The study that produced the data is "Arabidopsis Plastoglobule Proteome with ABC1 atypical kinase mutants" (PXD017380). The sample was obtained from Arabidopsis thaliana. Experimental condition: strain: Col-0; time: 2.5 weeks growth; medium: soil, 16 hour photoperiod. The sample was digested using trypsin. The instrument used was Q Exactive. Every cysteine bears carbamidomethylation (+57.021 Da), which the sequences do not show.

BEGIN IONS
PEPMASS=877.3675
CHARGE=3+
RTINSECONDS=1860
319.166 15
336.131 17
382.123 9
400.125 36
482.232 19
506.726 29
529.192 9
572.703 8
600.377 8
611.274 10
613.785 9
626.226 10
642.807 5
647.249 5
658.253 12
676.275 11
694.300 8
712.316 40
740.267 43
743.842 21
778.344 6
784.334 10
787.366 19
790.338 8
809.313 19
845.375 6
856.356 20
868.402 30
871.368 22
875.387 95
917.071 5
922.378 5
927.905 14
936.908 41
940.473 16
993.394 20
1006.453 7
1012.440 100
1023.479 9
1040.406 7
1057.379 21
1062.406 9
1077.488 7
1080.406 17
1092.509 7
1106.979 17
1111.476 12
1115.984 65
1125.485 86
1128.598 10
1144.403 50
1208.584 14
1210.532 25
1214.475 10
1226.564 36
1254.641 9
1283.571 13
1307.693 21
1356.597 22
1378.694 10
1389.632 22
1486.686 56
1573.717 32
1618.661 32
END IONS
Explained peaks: y3 +DGK = 319.166, y4 +Y = 482.232, y5 +E = 611.274, y6 +T = 712.316, y7 +Y = 875.387, y8 +H = 1012.440, y8^2+ = 506.726, y10 +TL = 1226.564, y10^2+ = 613.785, y11 +Y = 1389.632, y12 +P = 1486.686, y12^2+ = 743.842, y13 +S = 1573.717, y13^2+ = 787.366, y18^2+ = 1115.984, b3 +M[+15.9949]DH = 400.125, b5 +PE = 626.226, b6 +N = 740.267, b8 +W[+15.9949]D = 1057.379, b8^2+ = 529.192, b9 +S = 1144.403, b9^2+ = 572.703, b13 = 1618.661, y6-H2O = 694.300, y13-H2O^2+ = 778.344, y15-H2O^2+ = 936.908, y18-H2O^2+ = 1106.979, b3-CH4SO = 336.131, b3-H2O = 382.123, b6-CH4SO = 676.275, b9-CH4SO = 1080.406, precursor-H2O^3+ = 871.368, int. PENW[+15.9949]D = 658.253
Suggested sequence: M[+15.9949]DHPENW[+15.9949]DSPYTLHYTEYDGK
Posterior probability: 60%
Competing matches: MDH[+15.9949]PENW[+15.9949]DSPYTLHYTEYDGK, 10%; something unlisted, 30%
The site of the modification is ambiguous.